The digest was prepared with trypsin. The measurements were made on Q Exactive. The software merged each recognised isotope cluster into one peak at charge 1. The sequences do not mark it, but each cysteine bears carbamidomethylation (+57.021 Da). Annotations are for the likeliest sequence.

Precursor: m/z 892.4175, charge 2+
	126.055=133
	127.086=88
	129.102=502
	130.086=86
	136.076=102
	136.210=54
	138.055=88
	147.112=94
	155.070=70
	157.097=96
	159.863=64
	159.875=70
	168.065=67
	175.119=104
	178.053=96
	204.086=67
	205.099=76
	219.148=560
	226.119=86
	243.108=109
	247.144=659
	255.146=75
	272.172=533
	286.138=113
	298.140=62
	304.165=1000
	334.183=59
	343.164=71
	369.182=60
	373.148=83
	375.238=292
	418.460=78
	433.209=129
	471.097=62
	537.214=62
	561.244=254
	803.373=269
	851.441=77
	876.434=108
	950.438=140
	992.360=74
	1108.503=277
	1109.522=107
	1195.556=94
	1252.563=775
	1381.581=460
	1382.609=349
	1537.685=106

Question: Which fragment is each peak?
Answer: y1 +R (175.119), y2 +P (272.172), y4 +CE (561.244), y6 +LE (803.373), y7 +F (950.438), y9 +SA (1108.503), y11 +GS (1252.563), y14 +GVE (1537.685), b2 +VF (247.144), b3 +G (304.165), y2-17 (255.146), a2 (219.148), internal GV-28 (129.102), internal GV (157.097), internal FG (205.099), internal GVE (286.138), internal GVEG (343.164), internal FGVE (433.209)

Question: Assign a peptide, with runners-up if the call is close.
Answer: VFGVEGSSAFLECEPR
Certainty: 99%

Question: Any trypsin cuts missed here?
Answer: None present.